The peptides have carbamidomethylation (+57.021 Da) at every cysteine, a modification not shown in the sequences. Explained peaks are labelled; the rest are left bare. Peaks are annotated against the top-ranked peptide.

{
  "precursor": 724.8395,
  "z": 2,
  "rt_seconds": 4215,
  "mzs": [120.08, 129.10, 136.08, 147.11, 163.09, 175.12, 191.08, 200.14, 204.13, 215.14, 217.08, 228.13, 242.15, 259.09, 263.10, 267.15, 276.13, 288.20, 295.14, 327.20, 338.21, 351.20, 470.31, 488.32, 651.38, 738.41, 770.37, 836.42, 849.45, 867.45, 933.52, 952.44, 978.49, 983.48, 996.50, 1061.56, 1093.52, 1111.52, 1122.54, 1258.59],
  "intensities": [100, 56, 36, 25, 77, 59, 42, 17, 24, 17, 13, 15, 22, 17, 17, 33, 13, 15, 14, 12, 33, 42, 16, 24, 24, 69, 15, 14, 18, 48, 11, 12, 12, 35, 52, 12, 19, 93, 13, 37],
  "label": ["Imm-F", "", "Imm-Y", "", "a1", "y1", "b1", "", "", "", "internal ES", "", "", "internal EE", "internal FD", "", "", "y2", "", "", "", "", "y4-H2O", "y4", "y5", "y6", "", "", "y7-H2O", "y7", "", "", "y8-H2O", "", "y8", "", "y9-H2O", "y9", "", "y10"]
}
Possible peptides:
1) [+43.0058]-FFDEESYSLLR - 0.99
Modified residues: carbamylation on the N-terminus | Molecular formula: C66H93N15O22 | Explained intensity: 64% | Bond coverage: 9 of 10

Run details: The biological source of the sample is Homo sapiens. Recorded for this sample: clinical group: histologically normal; time: fetal; material: heart; extract: basic reversed-phase peptide fractionation; method: basic reversed-phase fractionation, LTQ Orbitrap Elite; fraction: 12. Digestion protease: trypsin. Fragmentation was done with HCD.